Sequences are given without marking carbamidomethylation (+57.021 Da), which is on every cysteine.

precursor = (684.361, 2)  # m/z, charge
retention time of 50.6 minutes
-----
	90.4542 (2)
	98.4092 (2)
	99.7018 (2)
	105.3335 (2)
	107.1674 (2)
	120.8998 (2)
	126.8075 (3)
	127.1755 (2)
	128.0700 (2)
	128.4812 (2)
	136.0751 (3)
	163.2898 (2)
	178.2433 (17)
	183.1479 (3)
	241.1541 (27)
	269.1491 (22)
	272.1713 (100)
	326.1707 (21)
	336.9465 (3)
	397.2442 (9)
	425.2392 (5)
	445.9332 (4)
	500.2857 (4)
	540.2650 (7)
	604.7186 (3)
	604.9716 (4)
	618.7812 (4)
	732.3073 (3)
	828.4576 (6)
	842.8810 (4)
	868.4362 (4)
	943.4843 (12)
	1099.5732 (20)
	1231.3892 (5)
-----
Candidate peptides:
#1 (+26.02)-LEGVDTNILDPR | very likely
Modified residues: an acetaldehyde adduct on the N-terminus
Calculated monoisotopic mass: 1366.7092 Da
Taxon: Prevotella intermedia
Order not fixed by the main ion series: L1-E2, T6-I8, L9-D10, P11-R12
Identified fragments: a2+ (241.1541) | b2+ (269.1491) | y2+ (272.1713) | b3+ (326.1707) | a4+ (397.2442) | b4+ (425.2392) | y4+ (500.2857) | b5+ (540.2650) | y7+ (828.4576) | b8+ (868.4362) | y8+ (943.4843) | y10+ (1099.5732)

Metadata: Organism(s): Prevotella intermedia ATCC 25611 = DSM 20706. The sample: strain: ATCC 25611; medium: brain-heart infusion and tryptic soy broth with hemin, vitamin K and cysteine; time: 24 h growth. The proteins were cleaved with trypsin. Fragmentation was carried out by HCD, with Orbitrap Fusion Lumos as the instrument.